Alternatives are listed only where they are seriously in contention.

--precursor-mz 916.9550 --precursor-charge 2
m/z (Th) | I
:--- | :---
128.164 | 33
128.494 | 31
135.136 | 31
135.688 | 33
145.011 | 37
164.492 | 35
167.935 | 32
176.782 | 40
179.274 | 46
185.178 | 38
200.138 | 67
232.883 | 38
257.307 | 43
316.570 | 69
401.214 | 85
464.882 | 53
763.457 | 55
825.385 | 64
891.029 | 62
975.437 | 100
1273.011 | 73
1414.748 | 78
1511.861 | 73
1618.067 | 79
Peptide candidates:
  QVVGFDLVDDESKPER: 60%
Fragment annotation:
200.138,a2
401.214,y3
975.437,y8

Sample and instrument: The material is from Arabidopsis thaliana. Recorded for this sample: strain: Col-0; extract: anti-YFP co-immunoprecipitate. The peptides come from proteins digested with trypsin. Which instrument? Q Exactive. Multiply charged fragments may be listed at their singly charged m/z, since the data were charge-deconvoluted.